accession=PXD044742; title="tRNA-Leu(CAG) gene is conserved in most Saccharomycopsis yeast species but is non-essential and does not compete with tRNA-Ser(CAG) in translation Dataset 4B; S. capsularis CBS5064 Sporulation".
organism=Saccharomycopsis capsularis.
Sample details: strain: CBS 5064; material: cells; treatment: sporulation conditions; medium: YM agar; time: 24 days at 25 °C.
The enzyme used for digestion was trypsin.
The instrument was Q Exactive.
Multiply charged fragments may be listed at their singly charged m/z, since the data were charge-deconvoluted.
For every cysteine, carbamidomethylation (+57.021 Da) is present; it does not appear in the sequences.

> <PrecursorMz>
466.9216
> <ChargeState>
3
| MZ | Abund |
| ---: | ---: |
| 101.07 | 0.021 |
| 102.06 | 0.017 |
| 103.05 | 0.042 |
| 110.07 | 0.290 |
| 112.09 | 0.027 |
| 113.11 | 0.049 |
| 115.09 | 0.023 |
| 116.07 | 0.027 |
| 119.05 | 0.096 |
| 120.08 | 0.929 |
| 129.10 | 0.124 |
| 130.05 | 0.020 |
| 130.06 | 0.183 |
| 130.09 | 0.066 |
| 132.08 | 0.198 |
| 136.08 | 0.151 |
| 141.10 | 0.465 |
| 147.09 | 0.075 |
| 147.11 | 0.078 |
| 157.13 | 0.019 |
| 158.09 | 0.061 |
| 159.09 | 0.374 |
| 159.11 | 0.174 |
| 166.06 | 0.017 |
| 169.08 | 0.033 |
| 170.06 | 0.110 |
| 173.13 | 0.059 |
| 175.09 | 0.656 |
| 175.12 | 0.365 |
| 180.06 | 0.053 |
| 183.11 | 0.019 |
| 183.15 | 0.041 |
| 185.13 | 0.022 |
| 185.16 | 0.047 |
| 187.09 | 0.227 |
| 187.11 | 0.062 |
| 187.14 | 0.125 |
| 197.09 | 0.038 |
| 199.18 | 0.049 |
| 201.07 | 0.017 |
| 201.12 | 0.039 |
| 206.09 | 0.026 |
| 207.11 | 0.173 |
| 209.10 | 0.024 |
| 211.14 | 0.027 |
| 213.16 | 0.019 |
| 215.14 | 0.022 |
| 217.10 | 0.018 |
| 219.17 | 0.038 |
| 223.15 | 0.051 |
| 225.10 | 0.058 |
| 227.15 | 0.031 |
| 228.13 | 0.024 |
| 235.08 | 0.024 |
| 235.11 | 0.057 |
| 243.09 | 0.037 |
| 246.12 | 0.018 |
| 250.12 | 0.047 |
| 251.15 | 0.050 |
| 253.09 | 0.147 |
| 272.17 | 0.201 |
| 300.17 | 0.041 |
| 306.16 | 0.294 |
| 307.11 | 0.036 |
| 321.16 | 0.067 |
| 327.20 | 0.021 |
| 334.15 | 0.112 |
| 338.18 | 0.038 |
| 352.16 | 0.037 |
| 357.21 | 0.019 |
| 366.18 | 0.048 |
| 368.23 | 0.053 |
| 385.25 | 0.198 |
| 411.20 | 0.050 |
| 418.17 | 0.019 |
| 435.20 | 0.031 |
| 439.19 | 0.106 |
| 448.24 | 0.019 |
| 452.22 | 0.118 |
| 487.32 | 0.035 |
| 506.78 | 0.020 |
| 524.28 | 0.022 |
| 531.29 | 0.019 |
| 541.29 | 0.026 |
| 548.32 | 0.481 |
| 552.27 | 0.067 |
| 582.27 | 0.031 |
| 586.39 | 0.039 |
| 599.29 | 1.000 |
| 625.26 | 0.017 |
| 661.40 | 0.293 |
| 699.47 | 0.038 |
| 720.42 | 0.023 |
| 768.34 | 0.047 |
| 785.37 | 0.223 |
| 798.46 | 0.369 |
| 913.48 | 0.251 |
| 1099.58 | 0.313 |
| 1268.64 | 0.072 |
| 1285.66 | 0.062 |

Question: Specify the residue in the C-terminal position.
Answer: Residue: arginine (R).

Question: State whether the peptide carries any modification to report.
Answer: No.

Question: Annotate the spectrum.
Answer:
  110.07 immonium H
  112.09 immonium R-NH3
  136.08 immonium Y
  158.09 y1-NH3
  159.09 immonium W
  175.12 y1
  272.17 a2
  300.17 b2
  352.16 internal VDH
  366.18 internal DHI
  368.23 y3-NH3
  385.25 y3
  439.19 internal SVDH
  448.24 y7-H2O++
  506.78 y8++
  531.29 y4-NH3
  541.29 y9-H2O++
  548.32 y4
  661.40 y5
  798.46 y6
  913.48 y7
  1099.58 y9
  1268.64 y10-NH3
  1285.66 y10

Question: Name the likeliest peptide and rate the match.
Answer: LWSVDHIYPLR, high, 99%

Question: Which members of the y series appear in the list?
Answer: y1, y3, y4, y5, y6, y7, y8, y9 and y10.

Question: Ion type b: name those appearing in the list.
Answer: b2.

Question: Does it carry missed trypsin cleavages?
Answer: Zero.